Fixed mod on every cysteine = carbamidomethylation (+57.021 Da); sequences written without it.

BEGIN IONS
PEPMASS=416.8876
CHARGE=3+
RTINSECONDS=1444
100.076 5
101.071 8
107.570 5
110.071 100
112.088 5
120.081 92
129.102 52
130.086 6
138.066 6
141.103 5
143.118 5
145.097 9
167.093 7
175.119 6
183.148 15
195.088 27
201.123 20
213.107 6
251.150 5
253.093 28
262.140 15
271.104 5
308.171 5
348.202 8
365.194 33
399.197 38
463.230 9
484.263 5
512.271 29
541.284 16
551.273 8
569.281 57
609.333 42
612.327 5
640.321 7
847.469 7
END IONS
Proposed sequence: HGIGFGAPLHDK (near certain, 99%)
Modifications: none; Formula: C57H85N17O15; Monoisotopic mass: 1247.6411 Da; Mass error: -0.1 ppm; Explained intensity: 82%; Bond coverage: 8 of 11; Measured neutral mass: 1247.641 Da
Peaks accounted for: 110.071 Imm-H; 120.081 Imm-F; 129.102 y(1)-H2O; 130.086 y(1)-NH3; 167.093 a(2); 195.088 b(2); 251.150 LH internal; 253.093 HD internal; 262.140 y(2); 308.171 b(3); 348.202 PLH internal; 365.194 b(4); 399.197 y(3); 463.230 PLHD internal; 512.271 b(5); 551.273 b(6)-H2O; 569.281 b(6); 609.333 y(5); 612.327 a(7); 640.321 b(7)

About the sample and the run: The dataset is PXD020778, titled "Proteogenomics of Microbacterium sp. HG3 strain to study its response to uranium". The biological source of the sample is Microbacterium sp. Sample details: strain: HG3. Proteolytic enzyme: trypsin. The instrument used was Q Exactive HF.